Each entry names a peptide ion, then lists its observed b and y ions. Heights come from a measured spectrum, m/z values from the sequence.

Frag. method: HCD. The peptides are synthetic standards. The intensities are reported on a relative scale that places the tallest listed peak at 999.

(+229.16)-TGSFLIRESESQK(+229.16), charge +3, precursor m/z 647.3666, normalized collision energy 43
331.218 200 "b1"
376.276 669 "y1"
388.239 120 "b2"
475.271 559 "b3"
502.808 80 "b7²⁺"
504.334 180 "y2"
591.366 470 "y3"
622.340 999 "b4"
720.409 160 "y4"
735.424 779 "b5"
782.912 80 "b12²⁺"
805.441 100 "y12²⁺"
807.441 240 "y5"
848.508 200 "b6"
936.484 170 "y6"

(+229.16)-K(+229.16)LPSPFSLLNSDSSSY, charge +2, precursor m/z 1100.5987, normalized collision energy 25
269.113 10 "y2"
356.145 10 "y3"
443.177 10 "y4"
558.204 10 "y5"
587.428 150 "b1"
645.236 40 "y6"
664.921 140 "b8²⁺"
700.512 260 "b2"
721.463 280 "b9²⁺"
759.279 140 "y7"
778.484 310 "b10²⁺"
822.000 230 "b11²⁺"
872.363 100 "y8"
879.514 999 "b12²⁺"
884.597 180 "b4"
923.030 440 "b13²⁺"
966.546 549 "b14²⁺"
985.447 30 "y9"
1010.062 629 "b15²⁺"
1072.479 50 "y10"
1128.718 110 "b6"
1215.750 70 "b7"
1316.600 130 "y12"
1328.834 140 "b8"
1441.918 200 "b9"
1500.685 140 "y14"
1555.961 70 "b10"
1613.769 70 "y15"
1642.993 10 "b11"

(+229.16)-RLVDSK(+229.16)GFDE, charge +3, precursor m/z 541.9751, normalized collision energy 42
148.060 200 "y1"
193.639 330 "b1²⁺"
250.181 120 "b2²⁺"
263.087 260 "y2"
299.716 80 "b3²⁺"
357.229 999 "b4²⁺"
386.271 150 "b1"
400.745 50 "b5²⁺"
579.374 30 "b6²⁺"
598.424 100 "b3"
607.885 90 "b7²⁺"
713.451 450 "b4"
738.932 40 "b9²⁺"
800.483 220 "b5"
824.435 70 "y5"
911.467 250 "y6"
1026.494 60 "y7"

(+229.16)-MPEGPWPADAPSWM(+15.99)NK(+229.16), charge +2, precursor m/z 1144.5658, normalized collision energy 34
361.211 999 "b1"
376.276 228 "y1"
458.263 35 "b2"
490.319 210 "y2"
587.306 456 "b3"
637.354 70 "y3"
644.328 263 "b4"
681.340 88 "y10²⁺"
741.380 53 "b5"
823.433 53 "y4"
910.465 35 "y5"
927.460 350 "b6"
964.464 210 "y15²⁺"
1007.518 210 "y6"
1078.555 298 "y7"
1095.549 70 "b8"
1193.582 53 "y8"
1210.576 438 "b9"
1264.619 18 "y9"
1281.614 105 "b10"
1361.672 140 "y10"
1701.826 18 "y13"

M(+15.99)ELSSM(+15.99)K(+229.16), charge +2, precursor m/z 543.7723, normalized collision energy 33
277.085 809 "b2"
349.191 90 "y4²⁺"
376.276 310 "y1"
390.169 669 "b3"
405.733 100 "y5²⁺"
477.201 100 "b4"
523.311 240 "y2"
610.343 460 "y3"
697.375 999 "y4"
810.459 350 "y5"
939.502 40 "y6"

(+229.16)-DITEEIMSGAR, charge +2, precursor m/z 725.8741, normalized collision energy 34
175.119 609 "y1"
303.178 110 "y3"
345.197 979 "b1"
390.210 100 "y4"
458.281 410 "b2"
521.250 110 "y5"
559.329 210 "b3"
634.334 490 "y6"
688.371 410 "b4"
763.377 310 "y7"
817.414 999 "b5"
892.419 200 "y8"
930.498 549 "b6"
993.467 460 "y9"
1061.539 200 "b7"
1106.551 559 "y10"
1148.571 100 "b8"
1205.592 100 "b9"
1276.629 200 "b10"

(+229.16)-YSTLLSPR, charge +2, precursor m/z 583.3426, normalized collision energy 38
175.119 379 "y1"
272.172 392 "y2"
359.204 164 "y3"
393.234 367 "b1"
472.288 101 "y4"
480.266 152 "b2"
581.313 670 "b3"
585.372 101 "y5"
686.420 126 "y6"
694.397 999 "b4"
773.452 430 "y7"
807.481 557 "b5"
894.513 379 "b6"

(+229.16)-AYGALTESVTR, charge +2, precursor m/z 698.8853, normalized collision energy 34
175.119 799 "y1"
276.167 110 "y2"
301.207 999 "b1"
375.235 90 "y3"
462.267 809 "y4"
464.271 450 "b2"
521.292 180 "b3"
591.310 90 "y5"
592.329 519 "b4"
692.357 170 "y6"
705.413 589 "b5"
805.441 160 "y7"
806.461 310 "b6"
876.479 150 "y8"
933.500 529 "y9"
935.504 529 "b7"
1022.536 410 "b8"
1096.563 729 "y10"
1121.604 140 "b9"
1222.652 230 "b10"

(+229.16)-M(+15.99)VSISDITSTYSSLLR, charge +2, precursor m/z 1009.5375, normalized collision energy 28
175.119 766 "y1"
288.203 100 "y2"
377.206 833 "b1"
476.274 666 "b2"
563.306 333 "b3"
575.351 133 "y5"
676.390 466 "b4"
738.414 200 "y6"
763.422 233 "b5"
839.462 166 "y7"
878.449 866 "b6"
926.494 266 "y8"
991.533 400 "b7"
1027.542 366 "y9"
1092.581 100 "b8"
1140.626 999 "y10"
1255.653 200 "y11"
1280.661 100 "b10"
1342.685 433 "y12"
1455.769 133 "y13"
1542.801 300 "y14"
1641.869 233 "y15"

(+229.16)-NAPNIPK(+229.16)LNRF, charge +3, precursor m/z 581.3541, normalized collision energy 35
166.086 40 "y1"
322.187 60 "y2"
344.213 450 "b1"
415.250 779 "b2"
436.230 60 "y3"
502.316 450 "y6²⁺"
512.303 30 "b3"
549.314 80 "y4"
558.858 90 "y7²⁺"
597.374 310 "b7²⁺"
615.880 40 "y8²⁺"
626.346 999 "b4"
653.916 100 "b8²⁺"
664.406 579 "y9²⁺"
699.925 250 "y10²⁺"
710.937 170 "b9²⁺"
739.430 220 "b5"
906.572 20 "y5"
1003.625 320 "y6"
1116.709 20 "y7"
1230.752 20 "y8"
1327.805 50 "y9"